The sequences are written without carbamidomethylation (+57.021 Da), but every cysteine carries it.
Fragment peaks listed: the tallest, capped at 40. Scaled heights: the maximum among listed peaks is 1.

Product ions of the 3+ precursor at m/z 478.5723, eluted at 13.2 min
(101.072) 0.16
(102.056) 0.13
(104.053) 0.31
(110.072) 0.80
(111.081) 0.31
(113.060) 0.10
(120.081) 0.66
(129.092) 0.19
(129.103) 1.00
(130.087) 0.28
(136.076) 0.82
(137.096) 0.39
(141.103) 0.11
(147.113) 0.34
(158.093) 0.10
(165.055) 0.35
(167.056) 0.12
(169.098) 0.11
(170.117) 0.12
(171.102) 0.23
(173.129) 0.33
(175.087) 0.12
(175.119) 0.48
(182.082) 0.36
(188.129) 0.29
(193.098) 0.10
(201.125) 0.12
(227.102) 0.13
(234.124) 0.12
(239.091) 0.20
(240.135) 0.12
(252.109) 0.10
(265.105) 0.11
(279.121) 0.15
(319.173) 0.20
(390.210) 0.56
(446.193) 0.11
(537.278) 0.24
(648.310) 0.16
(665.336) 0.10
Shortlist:
1) TVHNLGM[Oxidation]QFASGR - 99%
PTMs: oxidation on M7
Monoisotopic mass: 1432.6881 Da
Precursor mass error: +4.8 ppm
Explained intensity: 39%
Bonds covered: 6 of 12
From protein: HTH luxR-type domain-containing protein (NITMOv2_1813, A0A0K2GBB2)
Fragment assignments: 110.072: imm(H) | 120.081: imm(F) | 390.210: y4 | 175.119: y1 | 173.129: a2 | 104.053: imm(M) | 537.278: y5 | 319.173: y3 | 101.072: imm(Q) | 648.310: y6-17 | 201.125: b2 | 665.336: y6 | 158.093: y1-17

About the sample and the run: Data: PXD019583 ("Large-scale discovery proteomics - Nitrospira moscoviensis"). The sample was obtained from Nitrospira moscoviensis. Sample details: strain: M-1; genome: NZ_CP011801.1; material: cells; medium: NOB mineral salts medium with nitrite; setting: membrane bioreactor, steady state; extract: membrane protein fraction (DDM solubilised). Peptides were generated by digestion with trypsin. Acquisition instrument: Q Exactive.